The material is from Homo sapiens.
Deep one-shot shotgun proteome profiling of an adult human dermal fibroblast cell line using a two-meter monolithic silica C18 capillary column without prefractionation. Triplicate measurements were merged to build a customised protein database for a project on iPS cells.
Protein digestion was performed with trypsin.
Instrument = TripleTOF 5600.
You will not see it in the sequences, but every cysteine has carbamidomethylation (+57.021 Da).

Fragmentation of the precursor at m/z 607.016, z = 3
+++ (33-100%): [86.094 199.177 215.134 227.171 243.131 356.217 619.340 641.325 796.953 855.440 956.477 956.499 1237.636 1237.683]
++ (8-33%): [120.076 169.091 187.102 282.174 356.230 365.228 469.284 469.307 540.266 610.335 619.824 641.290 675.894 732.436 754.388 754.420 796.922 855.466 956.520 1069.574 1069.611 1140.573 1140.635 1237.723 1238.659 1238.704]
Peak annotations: 540.266 -> y4, 641.325 -> y5, 754.388 -> y6, 855.440 -> y7, 956.499 -> y8, 1069.574 -> y9, 1140.635 -> y10, 1237.683 -> y11, 619.340 -> y11²⁺, 675.894 -> y12²⁺, 732.436 -> y13²⁺, 796.953 -> y14²⁺, 227.171 -> b2, 356.217 -> b3, 469.307 -> b4, 610.335 -> y11-H2O²⁺, 199.177 -> a2, 86.094 -> imm(L/I)
Peptide candidates:
- ILELLPALTTLTNHNR [firm, 99%]
PTMs: none | Molecular formula: C81H139N23O24 | Monoisotopic mass: 1818.0363 Da | Matched intensity: 57% | Residues the ladder does not order: N13-R16